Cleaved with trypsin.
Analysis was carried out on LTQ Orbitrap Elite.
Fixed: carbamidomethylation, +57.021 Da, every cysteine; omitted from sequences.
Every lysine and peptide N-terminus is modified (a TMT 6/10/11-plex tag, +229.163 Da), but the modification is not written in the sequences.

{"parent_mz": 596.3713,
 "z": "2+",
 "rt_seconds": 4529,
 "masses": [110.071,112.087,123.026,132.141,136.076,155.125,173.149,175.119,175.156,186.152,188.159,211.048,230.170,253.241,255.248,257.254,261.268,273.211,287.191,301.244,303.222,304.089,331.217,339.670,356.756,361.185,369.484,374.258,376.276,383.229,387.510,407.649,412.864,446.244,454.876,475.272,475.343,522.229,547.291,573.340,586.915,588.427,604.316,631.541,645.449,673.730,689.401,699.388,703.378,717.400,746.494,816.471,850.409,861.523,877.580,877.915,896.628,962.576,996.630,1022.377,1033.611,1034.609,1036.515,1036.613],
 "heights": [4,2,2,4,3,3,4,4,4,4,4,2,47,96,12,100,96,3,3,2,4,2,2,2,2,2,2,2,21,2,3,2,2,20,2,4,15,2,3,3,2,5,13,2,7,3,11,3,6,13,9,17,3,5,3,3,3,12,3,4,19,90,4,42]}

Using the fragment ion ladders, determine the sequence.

For the precursor at m/z 596.3713 in charge state 2+, the neutral mass is 1190.728 Da.

y series read C-terminus first; origin at water plus a proton (19.018):
y1 376.276: +357.258 = K(+229.16)
y2 475.343: +99.067 = V
y3 588.427: +113.084 = L/I
y4 645.449: +57.022 = G
y5 746.494: +101.045 = T
y6 861.523: +115.029 = D
MH+ exceeds the last y ion by 330.21, corresponding to T with the terminal +229.16

b ions read from the N-terminal end; the starting point is a proton (1.007):
b1 331.217: +330.210 = T with the terminal +229.16
b2 446.244: +115.027 = D
b3 547.291: +101.047 = T
b4 604.316: +57.025 = G
b5 717.400: +113.084 = L/I
b6 816.471: +99.071 = V
MH+ - H2O - last b ion: 357.25 = K(+229.16)

We match the spectrum to TDTGIVK, calculated mass 1190.728 Da. These steps cannot tell L from I.

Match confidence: 99%
Labelled peaks: {"376.276": "y1", "475.343": "y2", "588.427": "y3", "645.449": "y4", "746.494": "y5", "861.523": "y6", "331.217": "b1", "446.244": "b2", "547.291": "b3", "604.316": "b4", "717.400": "b5", "816.471": "b6", "699.388": "b5-H2O", "303.222": "a1", "689.401": "a5", "230.170": "tag ion"}